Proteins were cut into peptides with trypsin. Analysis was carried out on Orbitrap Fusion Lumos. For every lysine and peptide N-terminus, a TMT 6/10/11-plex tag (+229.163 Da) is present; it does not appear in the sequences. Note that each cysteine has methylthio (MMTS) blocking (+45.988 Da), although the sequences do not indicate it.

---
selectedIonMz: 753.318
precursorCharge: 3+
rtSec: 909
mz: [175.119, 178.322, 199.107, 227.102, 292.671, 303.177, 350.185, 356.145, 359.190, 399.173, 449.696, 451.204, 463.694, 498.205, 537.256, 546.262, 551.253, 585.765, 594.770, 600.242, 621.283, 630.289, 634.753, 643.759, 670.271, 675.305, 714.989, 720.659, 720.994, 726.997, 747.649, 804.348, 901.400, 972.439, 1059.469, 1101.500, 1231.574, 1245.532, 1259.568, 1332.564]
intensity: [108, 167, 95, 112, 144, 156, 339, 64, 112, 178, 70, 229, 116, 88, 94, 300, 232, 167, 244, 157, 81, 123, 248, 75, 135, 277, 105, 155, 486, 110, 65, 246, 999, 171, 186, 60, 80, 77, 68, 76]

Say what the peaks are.
175.119 -> y1, 199.107 -> PE-CO internal, 227.102 -> PE internal, 292.671 -> b3-H3PO4 2+, 303.177 -> y3, 350.185 -> b4-H3PO4 2+, 356.145 -> PEE internal, 399.173 -> b4 2+, 451.204 -> y9 2+, 463.694 -> b5 2+, 498.205 -> b6-H2O 2+, 546.262 -> y6, 551.253 -> b8-H3PO4 2+, 600.242 -> b8 2+, 630.289 -> b10-H3PO4 2+, 634.753 -> b9-H2O 2+, 643.759 -> b9 2+, 670.271 -> b10-H2O 2+, 675.305 -> y7, 720.659 -> parent-H3PO4 3+, 747.649 -> parent-NH3 3+, 804.348 -> y8, 901.400 -> y9, 972.439 -> y10, 1059.469 -> y11, 1101.500 -> b8-H3PO4, 1245.532 -> y13, 1259.568 -> b10-H3PO4, 1332.564 -> y14

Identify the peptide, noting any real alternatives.
1. RES[Phospho]DESGESAPEEGGEGAR [99%]

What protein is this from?
Autophagy-related protein 9A (Atg9a, Q68FE2), residues 733 to 751.

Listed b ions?
b4, b5, b8 and b9.

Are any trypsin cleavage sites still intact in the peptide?
After R1; 1 in total.

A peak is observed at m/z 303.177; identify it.
What appears at m/z 303.177 is y3, namely the last 3 residues (GAR), charge 1+.